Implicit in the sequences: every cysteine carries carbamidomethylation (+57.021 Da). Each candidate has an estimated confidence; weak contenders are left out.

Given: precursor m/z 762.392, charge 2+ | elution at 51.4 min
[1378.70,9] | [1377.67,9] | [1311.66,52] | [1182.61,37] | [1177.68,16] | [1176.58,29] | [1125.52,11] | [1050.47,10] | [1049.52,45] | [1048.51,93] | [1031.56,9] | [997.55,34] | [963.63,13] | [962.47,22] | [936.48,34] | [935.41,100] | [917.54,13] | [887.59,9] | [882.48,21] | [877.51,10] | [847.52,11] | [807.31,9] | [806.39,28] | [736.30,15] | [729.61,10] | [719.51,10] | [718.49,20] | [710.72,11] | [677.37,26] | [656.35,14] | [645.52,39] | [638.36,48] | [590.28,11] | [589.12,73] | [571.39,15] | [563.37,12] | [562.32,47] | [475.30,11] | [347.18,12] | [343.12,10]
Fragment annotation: y(4) = 562.32, y(5) = 677.37, y(6) = 806.39, y(7) = 935.41, y(8) = 1048.51, y(9) = 1176.58, y(9)^2 = 589.12, y(10)^2 = 645.52, b(6) = 718.49, b(7) = 847.52, b(8) = 962.47, b(11) = 1377.67, y(8)-17 = 1031.56, b(5)-18 = 571.39, y(4) iso1 = 563.37, b(6) iso1 = 719.51, y(6) iso1 = 807.31, y(7) iso1 = 936.48, b(8) iso1 = 963.63, y(8) iso1 = 1049.52, y(9) iso1 = 1177.68, b(11) iso1 = 1378.70
Hits:
1. SFIKIEEDTWQK [0.99]
Elemental formula: C70H106N16O22; Explained intensity: 66%; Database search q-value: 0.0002; Neutral mass: 1522.769 Da; Order not shown by the fragments: S1-F2, T9-Q11

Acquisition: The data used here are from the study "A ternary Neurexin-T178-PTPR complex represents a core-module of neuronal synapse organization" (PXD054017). The study covers Mus musculus and Rattus norvegicus. Sample details: material: brain membrane fraction; treatment: affinity purification with anti-NRX1-3; method: Orbitrap Elite, CID top10. Cleaved with trypsin. The spectra were recorded with CID fragmentation. Fragments were measured at unit resolution, so match them within 0.5 m/z.